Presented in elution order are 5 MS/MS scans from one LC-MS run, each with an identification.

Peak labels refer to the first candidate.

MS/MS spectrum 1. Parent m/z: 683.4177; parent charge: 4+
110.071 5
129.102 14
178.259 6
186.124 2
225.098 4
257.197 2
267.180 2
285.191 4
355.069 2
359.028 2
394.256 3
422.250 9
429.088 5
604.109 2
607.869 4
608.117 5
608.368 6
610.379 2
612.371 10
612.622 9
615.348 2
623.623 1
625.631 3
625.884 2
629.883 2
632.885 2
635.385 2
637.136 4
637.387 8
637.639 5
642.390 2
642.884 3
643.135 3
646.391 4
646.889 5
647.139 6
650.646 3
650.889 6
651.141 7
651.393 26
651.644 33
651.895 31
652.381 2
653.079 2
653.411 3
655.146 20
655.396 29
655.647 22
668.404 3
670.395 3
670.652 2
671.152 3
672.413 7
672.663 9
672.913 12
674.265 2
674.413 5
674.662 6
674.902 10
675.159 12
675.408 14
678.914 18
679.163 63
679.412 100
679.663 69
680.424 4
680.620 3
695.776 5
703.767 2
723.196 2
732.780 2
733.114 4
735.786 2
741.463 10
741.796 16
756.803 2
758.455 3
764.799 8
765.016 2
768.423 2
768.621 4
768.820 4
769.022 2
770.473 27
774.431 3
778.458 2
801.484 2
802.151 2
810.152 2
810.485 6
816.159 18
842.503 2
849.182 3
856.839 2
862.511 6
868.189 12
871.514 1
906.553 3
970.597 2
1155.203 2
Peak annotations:
y11^2+	652.38
y15^3+	610.38
y16^3+ +K	653.08
y17^3+ +K	695.78
y18^3+ +H	741.46
y19^2+ +S	1155.20
y19^3+	770.47
y20^3+ +H	816.16
y20^4+	612.37
y21^3+ +V	849.18
y21^4+	637.14
y22^3+ +G	868.19
y22^4+	651.39
b2 +KG	186.12
b3 +V	285.19
b4 +H	422.25
b7 +SHK	774.43
b19^3+	758.46
y13-NH3^2+	778.46
y14-NH3^2+	842.50
y15-NH3^2+	906.55
y16-NH3^2+	970.60
b3-H2O	267.18
a3	257.20
a4	394.26
precursor-H2O^4+	678.91
precursor-NH3^4+	679.16
imm(H)	110.07
y20^4+ iso1	612.62
y21^4+ iso1	637.39
y21^4+ iso2	637.64
y22^4+ iso1	651.64
y22^4+ iso2	651.90
y16^3+ iso1	653.41
precursor-NH3^4+ iso1	679.41
precursor-NH3^4+ iso2	679.66
y18^3+ iso1	741.80
Proposed peptides:
1. KGVHSHKKKKIRTSPTFRRPKTL (90%)
Protein match: Large ribosomal subunit protein uL23 (RPL23A, P62750) | Observed mass: 2729.642 Da

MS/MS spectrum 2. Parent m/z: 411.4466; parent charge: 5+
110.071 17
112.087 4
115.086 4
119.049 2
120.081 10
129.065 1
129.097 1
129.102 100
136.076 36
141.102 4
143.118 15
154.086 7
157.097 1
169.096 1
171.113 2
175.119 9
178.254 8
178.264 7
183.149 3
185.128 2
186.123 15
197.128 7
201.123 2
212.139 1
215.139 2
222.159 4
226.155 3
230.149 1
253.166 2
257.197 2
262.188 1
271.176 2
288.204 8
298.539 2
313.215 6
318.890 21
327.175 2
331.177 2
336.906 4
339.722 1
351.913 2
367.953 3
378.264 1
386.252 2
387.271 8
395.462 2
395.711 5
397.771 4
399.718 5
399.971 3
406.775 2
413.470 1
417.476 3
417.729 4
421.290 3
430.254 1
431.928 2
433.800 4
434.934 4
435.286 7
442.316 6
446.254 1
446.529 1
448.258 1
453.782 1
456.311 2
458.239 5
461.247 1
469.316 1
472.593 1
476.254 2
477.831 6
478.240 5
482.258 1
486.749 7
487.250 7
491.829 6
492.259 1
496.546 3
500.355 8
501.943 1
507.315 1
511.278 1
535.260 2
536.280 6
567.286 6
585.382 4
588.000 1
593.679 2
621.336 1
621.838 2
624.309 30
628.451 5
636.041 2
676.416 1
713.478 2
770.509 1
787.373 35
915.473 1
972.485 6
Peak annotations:
y5	567.29
y6 +G	624.31
y7 +Y	787.37
y8 +K	915.47
y8^2+	458.24
y9 +G	972.49
y9^2+	486.75
y10^2+ +V	536.28
y12^2+ +GI	621.34
b5	585.38
b6 +K	713.48
b7^2+ +V	406.78
b8^2+ +G	435.29
b9^2+ +I	491.83
y2-H2O	129.07
y9-NH3^2+	478.24
b7-H2O^2+	397.77
int(KRT)	386.25
int(VGKY)	448.26
imm(R-NH3)	112.09
imm(Y)	136.08
y9^2+ iso1	487.25
y12^2+ iso1	621.84
Proposed peptides:
1. AKRTKKVGIVGKYGTRYGA (99%)
Protein match: Large ribosomal subunit protein eL43 (RPL37A, P61513) | Observed mass: 2052.197 Da

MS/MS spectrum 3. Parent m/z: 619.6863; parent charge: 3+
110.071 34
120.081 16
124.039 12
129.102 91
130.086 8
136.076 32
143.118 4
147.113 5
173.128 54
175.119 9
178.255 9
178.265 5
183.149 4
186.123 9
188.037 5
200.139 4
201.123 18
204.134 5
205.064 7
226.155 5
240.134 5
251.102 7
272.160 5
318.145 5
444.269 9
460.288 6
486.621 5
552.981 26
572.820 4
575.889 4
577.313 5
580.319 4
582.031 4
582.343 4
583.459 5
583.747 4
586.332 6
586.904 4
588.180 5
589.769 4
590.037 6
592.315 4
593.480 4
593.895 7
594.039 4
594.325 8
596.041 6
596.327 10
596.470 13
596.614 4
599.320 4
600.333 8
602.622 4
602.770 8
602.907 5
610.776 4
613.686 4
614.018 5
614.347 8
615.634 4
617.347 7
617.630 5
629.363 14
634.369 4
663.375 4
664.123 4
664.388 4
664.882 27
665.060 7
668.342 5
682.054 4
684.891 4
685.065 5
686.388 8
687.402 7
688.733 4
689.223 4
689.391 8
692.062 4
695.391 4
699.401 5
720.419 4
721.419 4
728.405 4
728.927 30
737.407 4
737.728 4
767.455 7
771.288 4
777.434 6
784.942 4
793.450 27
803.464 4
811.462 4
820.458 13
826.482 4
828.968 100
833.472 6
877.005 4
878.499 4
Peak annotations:
y1 +R	175.12
y6^2+	444.27
y8^2+ +QE	572.82
y9^2+ +L	629.36
y10^2+ +A	664.88
y11^2+ +K	728.93
y12^2+ +E	793.45
y13^2+ +A	828.97
y13^3+	552.98
y14^2+ +V	878.50
b2 +TV	201.12
b3 +A	272.16
b6 +EKA	600.33
y11-NH3^2+	720.42
y12-NH3^2+	784.94
y13-NH3^2+	820.46
a2	173.13
precursor-H2O^3+	613.69
int(KA)	200.14
imm(H)	110.07
imm(Y)	136.08
precursor-H2O^3+ iso1	614.02
precursor-H2O^3+ iso2	614.35
Proposed peptides:
1. TVAEKALQEYRKKHR (99%)
Protein match: Clusterin (CLU, P10909) | Observed mass: 1856.037 Da

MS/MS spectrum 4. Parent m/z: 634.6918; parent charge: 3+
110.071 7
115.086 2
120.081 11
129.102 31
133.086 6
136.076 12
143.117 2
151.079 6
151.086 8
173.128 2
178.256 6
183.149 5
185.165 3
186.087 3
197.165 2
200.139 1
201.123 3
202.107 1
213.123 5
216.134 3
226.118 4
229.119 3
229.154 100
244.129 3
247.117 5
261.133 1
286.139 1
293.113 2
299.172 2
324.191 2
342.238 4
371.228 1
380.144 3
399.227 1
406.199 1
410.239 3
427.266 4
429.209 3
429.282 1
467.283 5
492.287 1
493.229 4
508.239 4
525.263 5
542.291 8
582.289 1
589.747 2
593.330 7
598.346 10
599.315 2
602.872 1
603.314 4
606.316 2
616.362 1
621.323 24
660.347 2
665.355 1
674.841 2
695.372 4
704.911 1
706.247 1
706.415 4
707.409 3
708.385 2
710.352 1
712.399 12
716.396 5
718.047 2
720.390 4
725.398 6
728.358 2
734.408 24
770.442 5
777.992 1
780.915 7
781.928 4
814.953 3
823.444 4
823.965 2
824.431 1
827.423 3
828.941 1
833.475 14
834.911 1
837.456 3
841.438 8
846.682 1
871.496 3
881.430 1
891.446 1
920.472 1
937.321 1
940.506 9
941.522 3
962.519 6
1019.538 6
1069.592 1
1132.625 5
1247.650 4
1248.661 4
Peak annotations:
y2 +PL	229.15
y3 +L	342.24
y7	770.44
y10 +EGI	1069.59
b2 +KS	216.13
b4 +YE	508.24
b5 +I	621.32
b6 +I	734.41
b7 +V	833.48
b8 +E	962.52
b9 +G	1019.54
b10 +I	1132.63
b11 +D	1247.65
b14^2+ +KGQ	780.92
b15^2+ +L	837.46
b5-H2O	603.31
b6-H2O	716.40
b15-NH3^2+	828.94
a5	593.33
a6	706.42
int(GQ)	186.09
int(VE-CO)	201.12
int(VE)	229.12
int(DK)	244.13
int(VEG)	286.14
int(YE)	293.11
int(GQL)	299.17
int(SYE)	380.14
int(YEI)	406.20
int(KGQL)	427.27
int(DKGQ)	429.21
int(SYEI)	493.23
imm(Y)	136.08
b11 iso1	1248.66
Proposed peptides:
1. KSYEIIVEGIDKGQLPL (99%)
Protein match: Protocadherin alpha-4 (PCDHA4, Q9UN74) | Observed mass: 1901.054 Da

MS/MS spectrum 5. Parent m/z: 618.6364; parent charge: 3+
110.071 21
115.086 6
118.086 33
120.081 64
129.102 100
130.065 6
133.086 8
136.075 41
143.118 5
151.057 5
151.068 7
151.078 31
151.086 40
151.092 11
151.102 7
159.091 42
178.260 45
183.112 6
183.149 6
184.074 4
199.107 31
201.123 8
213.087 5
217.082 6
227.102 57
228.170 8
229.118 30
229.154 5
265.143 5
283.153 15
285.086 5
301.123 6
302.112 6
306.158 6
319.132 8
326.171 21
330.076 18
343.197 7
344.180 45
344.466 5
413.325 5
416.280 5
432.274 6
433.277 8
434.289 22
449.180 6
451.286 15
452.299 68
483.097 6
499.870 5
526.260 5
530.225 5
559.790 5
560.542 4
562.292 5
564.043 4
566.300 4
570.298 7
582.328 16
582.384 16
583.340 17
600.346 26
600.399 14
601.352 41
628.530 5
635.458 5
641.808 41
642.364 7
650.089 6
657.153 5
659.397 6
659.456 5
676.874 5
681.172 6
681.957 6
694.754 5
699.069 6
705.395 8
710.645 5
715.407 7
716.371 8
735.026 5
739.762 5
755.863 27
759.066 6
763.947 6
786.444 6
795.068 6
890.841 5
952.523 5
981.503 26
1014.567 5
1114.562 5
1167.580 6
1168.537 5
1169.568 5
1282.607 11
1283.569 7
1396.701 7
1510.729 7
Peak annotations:
y1 +V	118.09
y3 +PE	344.18
b2 +VK	228.17
b3 +D	343.20
b6 +KFS	705.40
b8 +EF	981.50
b9 +W	1167.58
b10 +D	1282.61
b10^2+	641.81
b12 +LD	1510.73
b12^2+	755.86
y2-H2O	229.12
b3-NH3	326.17
b5-H2O	600.35
int(FWD)	449.18
int(WDLD)	530.23
imm(F)	120.08
imm(W)	159.09
Proposed peptides:
1. VKDKFSEFWDLDPEV (99%)
Protein match: Apolipoprotein C-III (APOC3, P02656) | Observed mass: 1852.887 Da

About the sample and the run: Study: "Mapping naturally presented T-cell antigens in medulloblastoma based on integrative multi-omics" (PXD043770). Organism of origin: Homo sapiens. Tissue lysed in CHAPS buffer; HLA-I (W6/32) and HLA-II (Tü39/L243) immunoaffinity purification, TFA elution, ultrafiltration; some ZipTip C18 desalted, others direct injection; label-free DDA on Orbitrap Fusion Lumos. Experimental condition: material: brain tumor tissue; clinical group: medulloblastoma; extract: HLA class II immunoprecipitation (Tü39 and L243). Enzyme field: none; sample not digested. Fragmentation was carried out by HCD, with Orbitrap Fusion Lumos as the instrument.